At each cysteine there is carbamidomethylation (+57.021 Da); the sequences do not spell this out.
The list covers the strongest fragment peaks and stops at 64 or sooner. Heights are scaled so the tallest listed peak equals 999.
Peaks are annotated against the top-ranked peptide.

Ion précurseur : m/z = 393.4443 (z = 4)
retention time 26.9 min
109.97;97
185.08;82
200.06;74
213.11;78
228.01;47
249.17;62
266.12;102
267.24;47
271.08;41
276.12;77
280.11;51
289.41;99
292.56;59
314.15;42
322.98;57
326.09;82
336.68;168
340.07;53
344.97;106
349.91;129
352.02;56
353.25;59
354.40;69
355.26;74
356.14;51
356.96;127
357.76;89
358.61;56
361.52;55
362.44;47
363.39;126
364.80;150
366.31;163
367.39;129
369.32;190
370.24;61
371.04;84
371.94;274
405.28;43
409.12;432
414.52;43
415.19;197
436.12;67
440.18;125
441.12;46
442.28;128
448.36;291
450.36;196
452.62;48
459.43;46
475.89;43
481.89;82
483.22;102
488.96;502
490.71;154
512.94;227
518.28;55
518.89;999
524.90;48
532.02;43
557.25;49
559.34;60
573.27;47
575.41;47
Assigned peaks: [(369.32, "y3"), (344.97, "y5++"), (409.12, "y6++"), (488.96, "y7++"), (415.19, "y9+++"), (481.89, "y11+++"), (442.28, "b7++"), (440.18, "b4-H2O"), (109.97, "H immonium"), (370.24, "y3 isotope")]
Best hit: QTVEHCQYRPPR [confident]
PTMs: only the fixed ones; Molecular formula: C66H103N23O20S; Precursor mass error: +0.7 ppm; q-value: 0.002; From protein: E3 ubiquitin-protein ligase UBR5 (UBR5, O95071); Location: 1286-1297; Species: Homo sapiens; Measured neutral mass: 1569.748 Da; Residues the ladder does not order: T2-V3, E4-H5, Y8-R9, P10-R12

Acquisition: Source species: Homo sapiens. The sample: strain: 38HK (HPV38 E6/E7-transformed keratinocytes); material: nuclear protein extract; extract: tandem affinity purification (IgG then calmodulin). The digest was prepared with trypsin. For these measurements the instrument was LTQ Orbitrap Elite and fragmentation was done by CID. The fragment scans are low resolution (about ±0.5 m/z).